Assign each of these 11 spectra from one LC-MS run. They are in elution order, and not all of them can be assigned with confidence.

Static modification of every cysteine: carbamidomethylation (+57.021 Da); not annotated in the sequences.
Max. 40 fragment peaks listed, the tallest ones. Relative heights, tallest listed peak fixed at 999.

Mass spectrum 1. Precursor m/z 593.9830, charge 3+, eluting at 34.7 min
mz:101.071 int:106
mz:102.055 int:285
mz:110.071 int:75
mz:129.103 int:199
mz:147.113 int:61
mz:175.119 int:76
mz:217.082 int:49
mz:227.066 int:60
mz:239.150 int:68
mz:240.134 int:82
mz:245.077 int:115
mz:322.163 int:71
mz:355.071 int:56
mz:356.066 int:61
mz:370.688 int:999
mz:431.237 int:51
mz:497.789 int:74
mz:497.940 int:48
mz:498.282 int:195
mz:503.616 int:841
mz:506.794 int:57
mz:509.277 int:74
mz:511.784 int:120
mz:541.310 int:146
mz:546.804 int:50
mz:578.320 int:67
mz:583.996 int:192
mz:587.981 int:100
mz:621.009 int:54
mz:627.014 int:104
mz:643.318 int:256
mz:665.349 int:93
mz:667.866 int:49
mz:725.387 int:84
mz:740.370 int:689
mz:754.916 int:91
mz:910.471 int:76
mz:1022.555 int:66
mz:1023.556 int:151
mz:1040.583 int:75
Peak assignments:
ion	m/z
y6(2+)	370.688
y6	740.370
E immonium	102.055
y5	643.318
b9-H2O(2+)	511.784
Q immonium	101.071
prec-H2O(3+)	587.981
y8	910.471
y1	175.119
y5(2+)	322.163
b9-H2O	1022.555
y3	431.237
Proposed peptide: AKIEEK[Acetyl]EGIPPDQQR
Match probability: 45%
Runners-up: [Acetyl]-AKIEEKEGIPPDQQR (confidence 25%); AK[Acetyl]IEEKEGIPPDQQR (confidence 15%)
Localization is not certain.

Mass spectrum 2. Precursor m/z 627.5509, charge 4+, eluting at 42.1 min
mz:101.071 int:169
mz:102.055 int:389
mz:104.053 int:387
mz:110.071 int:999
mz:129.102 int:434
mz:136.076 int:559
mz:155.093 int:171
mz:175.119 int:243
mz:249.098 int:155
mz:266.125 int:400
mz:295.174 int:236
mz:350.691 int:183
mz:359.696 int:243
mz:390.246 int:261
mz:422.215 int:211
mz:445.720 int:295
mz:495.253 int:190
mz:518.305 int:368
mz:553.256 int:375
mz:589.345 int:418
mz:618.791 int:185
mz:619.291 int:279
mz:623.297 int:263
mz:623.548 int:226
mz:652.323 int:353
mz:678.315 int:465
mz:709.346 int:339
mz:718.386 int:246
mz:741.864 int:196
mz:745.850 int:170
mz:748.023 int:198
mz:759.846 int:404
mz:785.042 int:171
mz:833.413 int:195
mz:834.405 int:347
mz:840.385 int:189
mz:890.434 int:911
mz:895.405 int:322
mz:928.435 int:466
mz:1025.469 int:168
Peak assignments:
ion	m/z
H immonium	110.071
y8	890.434
Y immonium	136.076
y5	589.345
E immonium	102.055
M immonium	104.053
y4	518.305
y8(2+)	445.720
prec-NH3(4+)	623.297
y3	390.246
y6	718.386
y1	175.119
y6(2+)	359.696
y5(2+)	295.174
prec-NH3(4+) M+1	623.548
y7	833.413
y9(2+)	495.253
y6-H2O(2+)	350.691
Q immonium	101.071
Proposed peptide: [Acetyl]-HTGVM[Oxidation]VGMGLKDAYVGDEAQSKR
Match probability: 85%
Runners-up: anything else (confidence 15%)
Modifications: acetylation on the N-terminus and oxidation on M5
Mass error: -7.9 ppm
Share of listed intensity explained: 53%

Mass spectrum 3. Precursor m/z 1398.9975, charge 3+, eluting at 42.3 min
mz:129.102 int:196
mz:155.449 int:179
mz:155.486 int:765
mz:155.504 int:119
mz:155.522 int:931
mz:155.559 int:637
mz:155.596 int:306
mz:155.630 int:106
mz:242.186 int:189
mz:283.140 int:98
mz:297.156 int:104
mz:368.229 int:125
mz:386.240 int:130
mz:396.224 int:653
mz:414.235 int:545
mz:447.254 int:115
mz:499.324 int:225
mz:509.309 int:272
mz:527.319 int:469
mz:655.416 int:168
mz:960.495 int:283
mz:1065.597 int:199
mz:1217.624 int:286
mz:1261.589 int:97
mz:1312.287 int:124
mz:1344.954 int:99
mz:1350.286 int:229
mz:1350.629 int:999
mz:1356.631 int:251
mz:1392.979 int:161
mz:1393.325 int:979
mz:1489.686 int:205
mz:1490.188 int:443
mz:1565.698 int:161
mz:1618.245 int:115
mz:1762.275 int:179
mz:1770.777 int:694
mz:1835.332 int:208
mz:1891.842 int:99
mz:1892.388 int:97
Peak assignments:
ion	m/z
prec-NH3(3+)	1393.325
y29(2+)	1770.777
b5-H2O	396.224
b5	414.235
b6	527.319
b26(2+) M+1	1490.188
y10	1217.624
y8	960.495
b6-H2O	509.309
a6	499.324
b26(2+)	1489.686
b11	1065.597
y1-H2O	129.102
internal IK	242.186
y29-NH3(2+)	1762.275
b7	655.416
y25(2+)	1565.698
prec-H2O(3+)	1392.979
a5	386.240
b8-NH3(2+)	368.229
y4	447.254
b28(2+)	1618.245
b4-H2O	297.156
Proposed peptide: GGLSVIKPPTDEQQQRPQEEEEEEEDEKPQCKGKDK
Match probability: 60%
Runners-up: anything else (confidence 40%)

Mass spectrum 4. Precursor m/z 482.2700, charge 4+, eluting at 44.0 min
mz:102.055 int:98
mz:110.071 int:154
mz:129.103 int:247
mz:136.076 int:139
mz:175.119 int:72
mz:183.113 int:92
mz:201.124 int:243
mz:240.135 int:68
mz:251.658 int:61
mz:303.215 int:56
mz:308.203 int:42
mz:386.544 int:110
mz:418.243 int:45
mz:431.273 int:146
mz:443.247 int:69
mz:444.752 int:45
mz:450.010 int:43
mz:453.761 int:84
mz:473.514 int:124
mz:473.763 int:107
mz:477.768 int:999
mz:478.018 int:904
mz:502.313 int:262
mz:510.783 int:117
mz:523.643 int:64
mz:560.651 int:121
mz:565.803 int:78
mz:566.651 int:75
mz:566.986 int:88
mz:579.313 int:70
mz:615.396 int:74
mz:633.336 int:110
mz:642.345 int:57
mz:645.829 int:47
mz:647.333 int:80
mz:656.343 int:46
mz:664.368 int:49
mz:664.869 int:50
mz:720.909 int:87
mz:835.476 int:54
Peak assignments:
ion	m/z
prec-H2O(4+)	477.768
prec-NH3(4+)	478.018
y4	502.313
a2	201.124
H immonium	110.071
y3	431.273
Y immonium	136.076
b9(2+)	510.783
y10(3+)	386.544
a1	102.055
y15(3+) M+1	566.986
y13(2+)	720.909
b8(2+)	453.761
b12-H2O(2+)	647.333
b11-H2O(2+)	565.803
y15(3+)	566.651
y5	615.396
y1	175.119
y10(2+)	579.313
y12(3+)	443.247
y14(3+)	523.643
y4(2+)	251.658
y2	303.215
y7	835.476
y12(2+) M+1	664.869
y12(2+)	664.368
b12(2+)	656.343
b8-H2O(2+)	444.752
y7(2+)	418.243
y16(4+)	450.010
y5(2+)	308.203
Proposed peptide: EVEKLGLHNAGYLAQKR
Match probability: 99%
Modifications: none
Mass error: +1.3 ppm
Share of listed intensity explained: 82%
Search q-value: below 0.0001

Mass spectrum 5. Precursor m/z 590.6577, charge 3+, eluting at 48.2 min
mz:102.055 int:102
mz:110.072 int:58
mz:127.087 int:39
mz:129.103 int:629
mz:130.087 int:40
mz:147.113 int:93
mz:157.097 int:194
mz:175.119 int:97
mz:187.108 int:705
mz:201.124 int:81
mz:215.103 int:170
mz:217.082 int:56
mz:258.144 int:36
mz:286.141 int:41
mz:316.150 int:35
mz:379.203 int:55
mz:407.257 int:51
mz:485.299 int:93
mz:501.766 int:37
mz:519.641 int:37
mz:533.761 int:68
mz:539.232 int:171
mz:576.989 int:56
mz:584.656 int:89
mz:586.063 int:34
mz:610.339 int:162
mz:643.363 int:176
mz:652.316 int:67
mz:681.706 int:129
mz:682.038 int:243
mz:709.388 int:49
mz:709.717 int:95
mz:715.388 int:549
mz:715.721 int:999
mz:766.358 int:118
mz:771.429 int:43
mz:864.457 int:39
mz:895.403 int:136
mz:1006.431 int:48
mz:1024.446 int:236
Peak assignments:
ion	m/z
y1-H2O	129.103
a1	102.055
y1	147.113
prec-H2O(3+)	584.656
a2	201.124
H immonium	110.072
y14(2+)	771.429
y1-NH3	130.087
y8	864.457
b9-H2O(2+)	501.766
y2-NH3	258.144
Proposed peptide: EVEKLGLHNAGYLAQK
Match probability: 60%
Runners-up: anything else (confidence 40%)

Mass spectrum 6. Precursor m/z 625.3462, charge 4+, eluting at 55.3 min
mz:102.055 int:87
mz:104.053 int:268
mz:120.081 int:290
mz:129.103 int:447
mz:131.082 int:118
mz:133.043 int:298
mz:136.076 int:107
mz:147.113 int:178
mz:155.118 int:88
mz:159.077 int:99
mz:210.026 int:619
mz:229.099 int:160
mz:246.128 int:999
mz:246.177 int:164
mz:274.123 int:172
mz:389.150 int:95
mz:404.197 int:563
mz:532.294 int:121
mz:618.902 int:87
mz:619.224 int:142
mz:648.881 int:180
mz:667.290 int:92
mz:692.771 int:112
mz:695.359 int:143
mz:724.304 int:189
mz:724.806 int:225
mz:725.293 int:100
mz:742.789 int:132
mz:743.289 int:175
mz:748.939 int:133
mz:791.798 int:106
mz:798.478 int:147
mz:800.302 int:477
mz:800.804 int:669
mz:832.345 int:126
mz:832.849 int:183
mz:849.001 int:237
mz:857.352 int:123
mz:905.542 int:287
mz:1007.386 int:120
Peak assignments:
ion	m/z
y1-H2O	129.103
y16(2+)	905.542
M immonium	104.053
y15(2+)	849.001
y11(2+)	648.881
y1	147.113
y14(2+)	798.478
y13(2+)	748.939
a2	131.082
b2	159.077
E immonium	102.055
Proposed peptide: ASMENGVLTVTVPKEEVKKPDVK
Match probability: 90%
Modifications: none
Mass error: +3.8 ppm
Share of listed intensity explained: 24%
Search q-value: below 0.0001

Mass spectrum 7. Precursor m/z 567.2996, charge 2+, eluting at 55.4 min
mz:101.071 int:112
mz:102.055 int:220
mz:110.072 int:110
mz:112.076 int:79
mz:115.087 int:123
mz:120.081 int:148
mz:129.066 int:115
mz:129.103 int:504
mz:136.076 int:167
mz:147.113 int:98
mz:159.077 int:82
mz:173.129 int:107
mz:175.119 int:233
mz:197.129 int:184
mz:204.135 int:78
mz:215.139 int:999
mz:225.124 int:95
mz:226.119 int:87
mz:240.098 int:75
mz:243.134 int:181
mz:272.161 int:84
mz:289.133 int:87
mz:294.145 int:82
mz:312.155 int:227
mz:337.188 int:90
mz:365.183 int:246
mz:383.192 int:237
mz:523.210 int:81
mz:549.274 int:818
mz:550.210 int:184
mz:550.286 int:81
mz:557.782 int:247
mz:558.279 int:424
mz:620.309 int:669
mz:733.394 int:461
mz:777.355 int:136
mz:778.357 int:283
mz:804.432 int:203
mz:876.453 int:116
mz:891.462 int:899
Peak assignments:
ion	m/z
a2	215.139
y9	891.462
y5	549.274
y6	620.309
y1-H2O	129.103
y7	733.394
y3	365.183
b4-H2O	383.192
b3-H2O	312.155
a1	102.055
y8	804.432
b2	243.134
y1	147.113
b2-H2O	225.124
internal ISA	272.161
internal SA	159.077
Proposed peptide: EISALAPSSMK
Match probability: 98%
Modifications: none
Mass error: +4.3 ppm
Share of listed intensity explained: 64%
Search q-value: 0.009

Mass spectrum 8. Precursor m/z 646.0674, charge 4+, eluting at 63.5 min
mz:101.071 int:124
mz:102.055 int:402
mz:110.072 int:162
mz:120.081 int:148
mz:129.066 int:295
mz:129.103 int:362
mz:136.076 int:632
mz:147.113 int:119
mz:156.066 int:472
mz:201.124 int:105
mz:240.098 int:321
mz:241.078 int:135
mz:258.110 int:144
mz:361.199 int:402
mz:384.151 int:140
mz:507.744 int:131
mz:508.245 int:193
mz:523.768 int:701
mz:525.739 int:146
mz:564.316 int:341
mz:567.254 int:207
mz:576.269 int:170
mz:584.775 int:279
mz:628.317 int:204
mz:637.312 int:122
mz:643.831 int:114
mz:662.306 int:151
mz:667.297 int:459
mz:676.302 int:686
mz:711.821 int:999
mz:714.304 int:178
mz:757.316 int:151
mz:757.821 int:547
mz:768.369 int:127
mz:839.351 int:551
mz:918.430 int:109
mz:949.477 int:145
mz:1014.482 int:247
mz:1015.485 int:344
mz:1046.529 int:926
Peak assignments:
ion	m/z
y10	1046.529
y10(2+)	523.768
E immonium	102.055
y1-H2O	129.103
y5	564.316
H immonium	110.072
F immonium	120.081
y9	949.477
internal PGDN	384.151
b13(2+)	768.369
Q immonium	101.071
y1	147.113
Proposed peptide: FVEMHHEALQEALPGDNVGFNVK
Match probability: 90%
Modifications: none
Mass error: -1.0 ppm
Share of listed intensity explained: 30%
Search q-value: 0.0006

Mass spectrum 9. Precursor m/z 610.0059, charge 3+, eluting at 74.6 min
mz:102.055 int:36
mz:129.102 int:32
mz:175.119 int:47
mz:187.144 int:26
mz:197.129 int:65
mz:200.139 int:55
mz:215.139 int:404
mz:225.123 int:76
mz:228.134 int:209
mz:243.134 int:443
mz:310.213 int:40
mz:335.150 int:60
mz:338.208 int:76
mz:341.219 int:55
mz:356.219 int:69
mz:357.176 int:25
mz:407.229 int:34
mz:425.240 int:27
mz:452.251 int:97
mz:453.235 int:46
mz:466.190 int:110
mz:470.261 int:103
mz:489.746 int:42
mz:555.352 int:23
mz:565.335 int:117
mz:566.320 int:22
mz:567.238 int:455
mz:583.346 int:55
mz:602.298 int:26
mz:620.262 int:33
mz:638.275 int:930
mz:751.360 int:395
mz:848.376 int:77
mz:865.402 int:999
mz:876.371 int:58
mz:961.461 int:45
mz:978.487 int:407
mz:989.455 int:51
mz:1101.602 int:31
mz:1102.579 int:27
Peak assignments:
ion	m/z
b2	215.139
b2-H2O	197.129
y2-H2O	200.139
E immonium	102.055
y1-H2O	129.102
y10	1101.602
a2	187.144
Proposed peptide: LTNAEVVSLLQYHAAAK
Match probability: 60%
Runners-up: anything else (confidence 40%)
Further peaks fit a co-eluting peptide: ELINLATMCR, 2+, precursor 610.81. Ions: y1 175.119, b2 243.134, y2 335.150, b3 356.219, y3 466.190, b4 470.261, y4 567.238, b5 583.346, y5 638.275, y6 751.360, y7 865.402, y8 978.487

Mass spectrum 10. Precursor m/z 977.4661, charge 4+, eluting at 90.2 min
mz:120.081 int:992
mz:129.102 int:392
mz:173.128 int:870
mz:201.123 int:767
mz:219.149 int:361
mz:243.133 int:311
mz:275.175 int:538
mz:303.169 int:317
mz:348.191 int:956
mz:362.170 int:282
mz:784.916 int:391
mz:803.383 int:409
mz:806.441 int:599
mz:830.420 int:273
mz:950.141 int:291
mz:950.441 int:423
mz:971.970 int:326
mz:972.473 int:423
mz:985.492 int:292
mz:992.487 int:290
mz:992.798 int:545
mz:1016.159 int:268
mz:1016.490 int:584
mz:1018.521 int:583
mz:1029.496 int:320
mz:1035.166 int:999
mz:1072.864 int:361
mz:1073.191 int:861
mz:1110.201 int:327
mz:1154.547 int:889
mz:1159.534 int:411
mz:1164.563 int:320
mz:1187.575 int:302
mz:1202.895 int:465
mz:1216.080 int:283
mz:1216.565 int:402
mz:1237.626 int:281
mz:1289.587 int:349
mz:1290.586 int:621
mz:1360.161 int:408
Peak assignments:
ion	m/z
y29(3+)	1035.166
F immonium	120.081
b3	348.191
a2	173.128
y30(3+) M+1	1073.191
b2	201.123
y7	806.441
y28(3+) M+1	1016.490
y9	1018.521
y18(2+) M+1	972.473
y21(2+)	1159.534
y1-H2O	129.102
y30(3+)	1072.864
y18(2+)	971.970
y22(2+)	1216.080
internal FVD	362.170
y28(3+)	1016.159
Proposed peptide: SIFVDELGAQESSLLNCTPKEDFGGGHPDPNLTYAK
Match probability: 90%
Modifications: only the fixed ones
Mass error: -1.7 ppm
Share of listed intensity explained: 52%
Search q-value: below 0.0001

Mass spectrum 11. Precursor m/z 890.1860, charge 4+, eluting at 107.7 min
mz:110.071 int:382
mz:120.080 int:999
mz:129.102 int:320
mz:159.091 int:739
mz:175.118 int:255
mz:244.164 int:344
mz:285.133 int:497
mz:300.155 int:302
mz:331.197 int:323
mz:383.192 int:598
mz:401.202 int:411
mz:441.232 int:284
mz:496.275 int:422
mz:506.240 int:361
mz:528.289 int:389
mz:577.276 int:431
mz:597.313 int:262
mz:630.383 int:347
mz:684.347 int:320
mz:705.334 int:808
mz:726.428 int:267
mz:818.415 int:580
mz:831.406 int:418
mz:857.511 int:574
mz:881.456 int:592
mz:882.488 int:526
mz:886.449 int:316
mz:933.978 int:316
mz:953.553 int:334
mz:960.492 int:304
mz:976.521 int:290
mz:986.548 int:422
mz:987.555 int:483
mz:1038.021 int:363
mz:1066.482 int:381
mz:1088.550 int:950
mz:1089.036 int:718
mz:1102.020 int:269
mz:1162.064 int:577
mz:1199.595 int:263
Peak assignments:
ion	m/z
y6	705.334
b4-H2O	383.192
y7	818.415
y5	577.276
b5-H2O	496.275
b4	401.202
y4	506.240
b20-H2O(2+)	933.978
y9	960.492
b3	300.155
y22(2+)	1102.020
y1	175.118
Proposed peptide: DAITIGEALEASAIAGASDKPVDESDAAAIQAAEMR
Match probability: 90%
Modifications: none
Mass error: -1.5 ppm
Share of listed intensity explained: 29%
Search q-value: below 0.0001
Further peaks fit a co-eluting peptide: HFLAQSFNTNEDIAEKLQSPDDERKQIVTVEGGLSVISPK, 5+, precursor 888.86. Ions: y2 244.164, b2 285.133, y3 331.197, b5 597.313, y6 630.383, b6 684.347, y9 857.511, y10 986.548

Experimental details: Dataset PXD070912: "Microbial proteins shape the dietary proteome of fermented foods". Bead-beating lysis in 5% SDS, S-Trap digestion with trypsin, 1 µg peptides on 75 cm PepMap C18 nanoLC, 140 min gradient, Orbitrap Exploris 480 DDA top-15. Sample conditions: material: tempeh; extract: SDS lysate, S-Trap tryptic peptides. Digestion: trypsin. Fragmentation was carried out by HCD, with Orbitrap Exploris 480 as the instrument.